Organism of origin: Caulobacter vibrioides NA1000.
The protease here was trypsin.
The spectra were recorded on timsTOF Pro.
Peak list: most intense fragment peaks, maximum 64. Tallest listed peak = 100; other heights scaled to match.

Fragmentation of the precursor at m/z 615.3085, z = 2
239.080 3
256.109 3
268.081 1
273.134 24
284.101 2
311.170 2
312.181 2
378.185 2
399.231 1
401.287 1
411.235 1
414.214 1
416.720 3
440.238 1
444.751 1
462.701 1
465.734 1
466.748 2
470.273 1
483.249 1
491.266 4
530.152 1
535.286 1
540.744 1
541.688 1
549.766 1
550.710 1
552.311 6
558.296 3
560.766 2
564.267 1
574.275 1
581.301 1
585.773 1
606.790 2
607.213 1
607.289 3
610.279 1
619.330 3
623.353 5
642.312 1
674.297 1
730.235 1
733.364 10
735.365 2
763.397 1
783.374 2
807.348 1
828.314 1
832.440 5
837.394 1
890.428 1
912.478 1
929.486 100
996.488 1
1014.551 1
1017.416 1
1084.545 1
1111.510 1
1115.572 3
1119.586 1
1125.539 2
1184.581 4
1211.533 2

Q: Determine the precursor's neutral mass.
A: Mass (neutral) 1228.602 Da, computed as (m/z − 1.00728) × 2.

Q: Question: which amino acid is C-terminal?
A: Lysine, symbol K.

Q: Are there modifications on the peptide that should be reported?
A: Yes. Mods: carbamidomethylation on C9.

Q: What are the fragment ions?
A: 378.185 is y3 +AC[+57.0215]K; 491.266 is y4 +I; 619.330 is y5 +Q; 733.364 is y6 +N; 832.440 is y7 +V; 416.720 is y7++; 929.486 is y8 +P; 1115.572 is y9 +W; 558.296 is y9++; 912.478 is y8-NH3; 549.766 is y9-NH3++; 284.101 is b2-NH3; 273.134 is a2; 606.790 is p-NH3++; 623.353 is internal-PVNQIA; 607.289 is p-NH3++ isotope

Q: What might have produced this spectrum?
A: NWPVNQIAC[+57.0215]K
Certainty: 99%
Not ruled out: none found

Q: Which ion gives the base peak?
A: The signal at m/z 929.486 is annotated y8: the last 8 residues (PVNQIACK), charge 1+.